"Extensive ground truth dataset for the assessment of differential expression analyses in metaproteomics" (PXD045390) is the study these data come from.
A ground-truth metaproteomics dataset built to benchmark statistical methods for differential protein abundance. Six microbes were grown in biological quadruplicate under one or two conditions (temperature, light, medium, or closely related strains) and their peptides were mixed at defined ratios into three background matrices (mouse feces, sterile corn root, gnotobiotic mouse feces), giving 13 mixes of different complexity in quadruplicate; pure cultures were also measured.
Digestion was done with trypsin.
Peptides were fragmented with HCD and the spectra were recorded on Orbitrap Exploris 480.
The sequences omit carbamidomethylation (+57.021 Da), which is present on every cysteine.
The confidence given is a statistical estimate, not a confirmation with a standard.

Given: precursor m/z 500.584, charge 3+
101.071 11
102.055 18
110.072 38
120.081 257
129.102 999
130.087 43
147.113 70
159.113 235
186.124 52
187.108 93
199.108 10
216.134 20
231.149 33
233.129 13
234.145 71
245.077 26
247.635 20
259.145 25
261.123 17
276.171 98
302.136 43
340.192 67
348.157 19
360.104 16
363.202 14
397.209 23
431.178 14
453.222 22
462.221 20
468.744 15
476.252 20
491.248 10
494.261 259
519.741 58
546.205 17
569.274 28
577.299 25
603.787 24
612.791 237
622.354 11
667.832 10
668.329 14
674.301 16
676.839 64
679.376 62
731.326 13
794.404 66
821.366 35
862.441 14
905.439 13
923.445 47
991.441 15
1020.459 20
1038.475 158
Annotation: 147.113 = y1 +K; 234.145 = y2 +S; 397.209 = y3 +Y; 199.108 = y3(2+); 494.261 = y4 +P; 247.635 = y4(2+); 622.354 = y5 +K; 679.376 = y6 +G; 340.192 = y6(2+); 794.404 = y7 +D; 923.445 = y8 +E; 1038.475 = y9 +D; 519.741 = y9(2+); 569.274 = y10(2+) +V; 612.791 = y11(2+) +S; 676.839 = y12(2+) +K; 276.171 = b2 +FK; 363.202 = b3 +S; 577.299 = b5 +VD; 821.366 = b7 +ED; 129.102 = y1-H2O; 130.087 = y1-NH3; 216.134 = y2-H2O; 476.252 = y4-H2O; 905.439 = y8-H2O; 453.222 = y8-H2O(2+); 1020.459 = y9-H2O; 603.787 = y11-H2O(2+); 667.832 = y12-H2O(2+); 668.329 = y12-NH3(2+); 259.145 = b2-NH3; 159.113 = internal-SV-CO; 186.124 = internal-GK; 187.108 = internal-SV; 233.129 = internal-PY-CO; 245.077 = internal-DE; 261.123 = internal-PY; 302.136 = internal-SVD; 348.157 = internal-PYS; 360.104 = internal-DED; 431.178 = internal-SVDE; 102.055 = Imm-E; 120.081 = Imm-F
Call: FKSVDEDGKPYSK, secure
Modified residues: none
Molecular formula: C67H102N16O23
Explained intensity: 94%
Cleavages seen: 12 of 12
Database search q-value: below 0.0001
Neutral mass: 1498.730 Da